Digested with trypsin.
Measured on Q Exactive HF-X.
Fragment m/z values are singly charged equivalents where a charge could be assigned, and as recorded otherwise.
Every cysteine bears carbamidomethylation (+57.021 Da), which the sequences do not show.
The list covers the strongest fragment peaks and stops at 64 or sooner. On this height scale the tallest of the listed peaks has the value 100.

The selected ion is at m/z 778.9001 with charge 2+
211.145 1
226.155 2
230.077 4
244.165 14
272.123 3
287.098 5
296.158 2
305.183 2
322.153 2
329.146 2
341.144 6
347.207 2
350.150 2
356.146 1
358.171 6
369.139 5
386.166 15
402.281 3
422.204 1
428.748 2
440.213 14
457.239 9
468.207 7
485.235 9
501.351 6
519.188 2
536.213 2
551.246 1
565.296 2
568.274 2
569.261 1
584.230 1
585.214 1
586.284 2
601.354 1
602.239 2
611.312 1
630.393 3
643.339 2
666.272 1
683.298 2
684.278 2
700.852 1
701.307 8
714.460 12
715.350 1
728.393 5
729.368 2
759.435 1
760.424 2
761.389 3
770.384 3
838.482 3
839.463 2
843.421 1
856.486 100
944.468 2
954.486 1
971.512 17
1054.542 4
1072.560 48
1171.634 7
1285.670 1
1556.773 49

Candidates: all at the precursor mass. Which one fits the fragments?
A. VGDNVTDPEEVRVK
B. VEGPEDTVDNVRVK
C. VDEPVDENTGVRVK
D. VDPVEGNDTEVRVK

Candidate A.

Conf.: 99%
Fragment annotation: {"DN internal": 230.08, "b3": 272.12, "GDN internal": 287.10, "DNV internal": 329.15, "PEE internal": 356.15, "a4": 358.17, "b4-NH3": 369.14, "b4": 386.17, "y3": 402.28, "y7 2+": 428.75, "a5": 457.24, "b5-NH3": 468.21, "b5": 485.24, "y4": 501.35, "b6-H2O": 568.27, "b6-NH3": 569.26, "b6": 586.28, "PEEVR internal": 611.31, "y5": 630.39, "y11 2+": 643.34, "b7-H2O": 683.30, "b7-NH3": 684.28, "y12 2+": 700.85, "b7": 701.31, "y13 2+": 729.37, "y6": 759.44, "precursor-NH3 2+": 770.38, "y7-H2O": 838.48, "y7-NH3": 839.46, "y7": 856.49, "y8-NH3": 954.49, "y8": 971.51, "y9-H2O": 1054.54, "y9": 1072.56, "y10": 1171.63, "y11": 1285.67}